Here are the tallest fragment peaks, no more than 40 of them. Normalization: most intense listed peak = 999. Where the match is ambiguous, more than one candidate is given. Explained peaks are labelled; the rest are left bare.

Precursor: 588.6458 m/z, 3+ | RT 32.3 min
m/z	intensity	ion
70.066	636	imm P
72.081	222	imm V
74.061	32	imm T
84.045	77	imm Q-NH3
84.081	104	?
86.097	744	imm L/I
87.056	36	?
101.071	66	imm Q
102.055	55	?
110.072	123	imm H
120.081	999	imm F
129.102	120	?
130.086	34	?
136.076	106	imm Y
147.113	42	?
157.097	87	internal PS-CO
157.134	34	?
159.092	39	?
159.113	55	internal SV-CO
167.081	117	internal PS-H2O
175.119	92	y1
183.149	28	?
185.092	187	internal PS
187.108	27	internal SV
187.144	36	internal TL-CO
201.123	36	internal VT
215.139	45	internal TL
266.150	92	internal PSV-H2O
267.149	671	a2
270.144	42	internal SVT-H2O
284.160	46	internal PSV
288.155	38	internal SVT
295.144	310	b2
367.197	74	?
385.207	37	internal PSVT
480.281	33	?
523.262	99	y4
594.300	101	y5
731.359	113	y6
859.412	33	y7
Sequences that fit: {"FFIPSVTLQHAGQYR": 0.90}
Elemental formula: C83H122N22O21
Calculated mass: 1762.9155 Da
Mass error: +0.0 ppm
Matched intensity: 90%
Backbone bonds with an ion: 6 of 14
Stretches of unproven order: I3-L8, G12-Y14

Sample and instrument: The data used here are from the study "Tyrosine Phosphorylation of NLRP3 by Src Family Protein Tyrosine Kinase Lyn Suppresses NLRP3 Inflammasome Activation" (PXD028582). Sample: Mus musculus. The study asks how the NLRP3 inflammasome is regulated, focusing on tyrosine phosphorylation of NLRP3 by the Src family kinase Lyn after inflammasome stimulation. Mass spectrometry was used to map phosphorylation sites on NLRP3, identifying Tyr918. Only one run is deposited, apparently from ATP-stimulated material. Digestion enzyme: trypsin. Spectrometer: Q Exactive HF.